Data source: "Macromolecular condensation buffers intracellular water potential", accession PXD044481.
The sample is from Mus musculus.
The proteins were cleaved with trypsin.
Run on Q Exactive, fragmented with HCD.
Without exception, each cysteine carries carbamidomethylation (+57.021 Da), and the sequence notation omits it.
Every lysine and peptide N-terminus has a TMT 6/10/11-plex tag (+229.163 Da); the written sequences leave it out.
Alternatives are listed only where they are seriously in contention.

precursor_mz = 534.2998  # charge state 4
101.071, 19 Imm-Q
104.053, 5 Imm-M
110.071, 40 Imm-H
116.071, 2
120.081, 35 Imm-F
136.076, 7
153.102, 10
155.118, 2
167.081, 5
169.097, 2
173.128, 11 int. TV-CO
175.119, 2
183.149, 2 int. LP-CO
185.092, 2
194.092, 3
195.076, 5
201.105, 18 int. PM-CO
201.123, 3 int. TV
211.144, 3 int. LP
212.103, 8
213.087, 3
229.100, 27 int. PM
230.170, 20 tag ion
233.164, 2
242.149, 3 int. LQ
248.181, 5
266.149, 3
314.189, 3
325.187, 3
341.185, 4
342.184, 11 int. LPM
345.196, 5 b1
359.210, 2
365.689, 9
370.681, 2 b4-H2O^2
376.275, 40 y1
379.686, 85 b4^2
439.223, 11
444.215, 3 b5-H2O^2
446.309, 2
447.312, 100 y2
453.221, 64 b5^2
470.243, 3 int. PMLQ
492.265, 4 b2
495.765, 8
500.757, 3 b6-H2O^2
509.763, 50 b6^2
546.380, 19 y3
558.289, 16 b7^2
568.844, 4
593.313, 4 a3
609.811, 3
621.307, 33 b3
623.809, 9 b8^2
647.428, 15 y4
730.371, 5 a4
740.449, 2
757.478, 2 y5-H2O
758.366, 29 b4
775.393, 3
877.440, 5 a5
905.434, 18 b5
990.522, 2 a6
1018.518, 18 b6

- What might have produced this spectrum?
  1. DFEHFLPMLQTVAK	99%

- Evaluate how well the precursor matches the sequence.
  We calculate m/z 534.2997, so the error is +0.1 ppm.

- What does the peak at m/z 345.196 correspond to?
  The annotation at m/z 345.196 is b1, which stands for the first residue (D), charge 1+.

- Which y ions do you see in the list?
  y1, y2, y3 and y4.